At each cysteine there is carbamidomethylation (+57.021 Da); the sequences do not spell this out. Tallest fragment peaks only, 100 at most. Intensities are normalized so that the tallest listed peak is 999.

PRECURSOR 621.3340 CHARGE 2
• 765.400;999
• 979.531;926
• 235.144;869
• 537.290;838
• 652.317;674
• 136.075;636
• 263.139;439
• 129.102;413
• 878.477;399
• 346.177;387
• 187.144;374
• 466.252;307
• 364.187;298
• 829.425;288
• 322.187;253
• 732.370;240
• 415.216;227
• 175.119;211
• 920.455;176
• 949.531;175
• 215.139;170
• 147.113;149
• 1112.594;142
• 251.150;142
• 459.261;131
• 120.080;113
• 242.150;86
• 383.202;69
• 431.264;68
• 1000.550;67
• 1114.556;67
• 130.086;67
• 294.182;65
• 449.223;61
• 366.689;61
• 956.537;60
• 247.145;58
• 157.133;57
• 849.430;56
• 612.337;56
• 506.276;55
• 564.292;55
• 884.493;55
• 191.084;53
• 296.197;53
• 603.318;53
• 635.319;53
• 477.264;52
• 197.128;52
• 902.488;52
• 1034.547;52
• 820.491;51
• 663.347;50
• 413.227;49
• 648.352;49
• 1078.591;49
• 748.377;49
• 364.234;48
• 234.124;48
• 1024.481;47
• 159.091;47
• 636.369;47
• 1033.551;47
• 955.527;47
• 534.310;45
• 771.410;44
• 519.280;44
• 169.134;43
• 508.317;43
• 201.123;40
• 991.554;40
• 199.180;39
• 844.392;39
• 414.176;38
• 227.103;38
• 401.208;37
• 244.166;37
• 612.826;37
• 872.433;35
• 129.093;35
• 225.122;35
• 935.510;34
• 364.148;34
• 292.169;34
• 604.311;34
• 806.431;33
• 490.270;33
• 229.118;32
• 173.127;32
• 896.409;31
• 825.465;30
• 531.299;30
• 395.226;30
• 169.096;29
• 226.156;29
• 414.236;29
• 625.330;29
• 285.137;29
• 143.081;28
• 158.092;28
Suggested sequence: YVTIIDAPGHR (confidence 0.99)
Mods: none | Elemental formula: C56H88N16O16 | Calculated mass: 1240.6564 Da | Share of listed intensity explained: 61% | Bonds covered: 8 of 10 | Precursor neutral mass: 1240.653 Da | Order not shown by the fragments: P8-H10
Peak labels: 136.075 = Y immonium, 158.092 = y1-17, 169.096 = internal-AP, 173.127 = internal-VT-28, 175.119 = y1, 187.144 = internal-TI-28, 197.128 = internal-TI-18, 201.123 = internal-VT, 215.139 = internal-TI, 229.118 = internal-ID, 235.144 = a2, 263.139 = b2, 346.177 = b3-18, 364.187 = b3, 383.202 = y7(2+), 449.223 = y4-17, 459.261 = b4-18, 466.252 = y4, 490.270 = y9(2+), 537.290 = y5, 612.826 = p-17(2+), 652.317 = y6, 748.377 = y7-17, 765.400 = y7, 878.477 = y8, 979.531 = y9, 1078.591 = y10

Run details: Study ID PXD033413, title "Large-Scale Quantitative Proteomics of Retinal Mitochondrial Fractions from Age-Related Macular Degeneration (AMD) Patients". Organism: Homo sapiens. Sample conditions: material: retinal pigment epithelium, organelle-enriched fraction; clinical group: no AMD (Minnesota Grading System stage 1). The peptides result from digestion with trypsin. The instrument was Orbitrap Fusion Lumos.